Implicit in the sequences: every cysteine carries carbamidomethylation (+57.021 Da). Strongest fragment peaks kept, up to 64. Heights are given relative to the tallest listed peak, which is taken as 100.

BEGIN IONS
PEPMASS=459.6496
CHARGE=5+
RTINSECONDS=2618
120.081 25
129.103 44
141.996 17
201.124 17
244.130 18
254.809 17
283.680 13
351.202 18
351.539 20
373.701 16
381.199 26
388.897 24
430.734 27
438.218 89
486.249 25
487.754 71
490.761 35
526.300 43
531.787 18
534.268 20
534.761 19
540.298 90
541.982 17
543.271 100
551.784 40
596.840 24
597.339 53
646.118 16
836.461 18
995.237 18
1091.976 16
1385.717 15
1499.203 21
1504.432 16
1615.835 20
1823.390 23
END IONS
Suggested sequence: DKLQKTHEVIQVEVDRSRN (confidence 0.90)
Elemental formula: C96H164N32O33 | Calculated mass: 2293.2139 Da | Error: -1.0 ppm | Explained intensity: 46% | Cleavages seen: 7 of 18 | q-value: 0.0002 | Protein match: non-specific serine/threonine protein kinase (LOC113503141, A0A7E5WKW3) | Protein positions: 985-1003 | Species: Trichoplusia ni | Measured neutral mass: 2293.212 Da | Order taken from the database: D1-K2, L3-E8, V14-N19
Peak labels:
mz,ion
244.130,b(2)
373.701,y(6)++
438.218,y(7)++
487.754,y(8)++
490.761,b(8)++
531.787,b(9)-NH3++
540.298,b(9)++
543.271,y(9)-NH3++
551.784,y(9)++
596.840,b(10)++

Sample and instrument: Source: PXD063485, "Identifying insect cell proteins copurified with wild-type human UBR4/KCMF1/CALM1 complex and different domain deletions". The sample material stems from Trichoplusia ni. Recorded for this sample: strain: High Five cells; material: purified recombinant human UBR4/KCMF1/CALM1 complex with copurified insect proteins; extract: HisTrap affinity and size-exclusion purification. Digestion enzyme: Asp-N. Which instrument and fragmentation? Orbitrap Exploris 480 and HCD.